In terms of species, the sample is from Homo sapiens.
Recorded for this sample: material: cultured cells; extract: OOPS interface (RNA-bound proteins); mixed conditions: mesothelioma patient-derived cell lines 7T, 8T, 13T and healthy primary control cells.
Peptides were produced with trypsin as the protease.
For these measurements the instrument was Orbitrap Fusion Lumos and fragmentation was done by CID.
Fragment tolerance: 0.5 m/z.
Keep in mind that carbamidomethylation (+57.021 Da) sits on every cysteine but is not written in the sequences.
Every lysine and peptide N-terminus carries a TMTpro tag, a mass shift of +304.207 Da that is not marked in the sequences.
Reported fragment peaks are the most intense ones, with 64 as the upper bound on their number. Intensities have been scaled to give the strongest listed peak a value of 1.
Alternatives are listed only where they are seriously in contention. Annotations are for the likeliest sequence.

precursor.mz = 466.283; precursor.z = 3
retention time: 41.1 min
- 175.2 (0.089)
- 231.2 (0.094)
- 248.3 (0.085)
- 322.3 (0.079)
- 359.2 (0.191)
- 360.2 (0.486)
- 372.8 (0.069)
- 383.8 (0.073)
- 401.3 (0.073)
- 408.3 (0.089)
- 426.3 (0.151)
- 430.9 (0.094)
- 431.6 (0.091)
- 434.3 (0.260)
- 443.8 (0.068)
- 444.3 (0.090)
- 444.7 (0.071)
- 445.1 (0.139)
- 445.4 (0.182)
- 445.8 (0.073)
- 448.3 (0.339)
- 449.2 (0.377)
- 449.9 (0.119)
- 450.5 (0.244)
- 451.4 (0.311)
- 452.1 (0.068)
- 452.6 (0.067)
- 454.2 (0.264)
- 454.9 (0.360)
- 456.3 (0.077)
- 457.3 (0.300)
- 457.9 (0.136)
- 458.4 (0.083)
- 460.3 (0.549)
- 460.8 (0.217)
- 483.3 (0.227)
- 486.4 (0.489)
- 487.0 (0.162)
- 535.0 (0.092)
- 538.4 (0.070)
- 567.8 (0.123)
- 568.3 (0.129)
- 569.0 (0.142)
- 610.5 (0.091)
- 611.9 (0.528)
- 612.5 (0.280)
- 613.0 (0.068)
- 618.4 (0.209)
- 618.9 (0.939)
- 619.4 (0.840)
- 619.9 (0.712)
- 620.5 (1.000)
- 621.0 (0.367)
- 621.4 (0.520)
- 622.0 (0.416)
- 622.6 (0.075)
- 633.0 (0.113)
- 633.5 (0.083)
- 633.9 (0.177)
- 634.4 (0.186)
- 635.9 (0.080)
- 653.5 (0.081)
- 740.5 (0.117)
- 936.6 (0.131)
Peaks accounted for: y1 175.2, y4 426.3, y5 483.3, y7 653.5, y8 740.5, y10 936.6, b1^2+ 231.2, b4^2+ 372.8, b5^2+ 401.3, b6^2+ 457.9, b7^2+ 486.4, b8^2+ 535.0, b10^2+ 611.9, y4-H2O 408.3, prec-H2O^3+ 460.3
Proposed sequence: RPVSGLGPPGR [99%]
Modifications: only the fixed ones | Monoisotopic mass: 1395.8271 Da | Intensity explained: 20% | Bonds covered: 8 of 10 | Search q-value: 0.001 | Source protein: Protein SPT2 homolog (SPTY2D1, Q68D10) | Organism: Homo sapiens | Neutral mass: 1395.827 Da | Order not shown by the fragments: P2-V3, P9-G10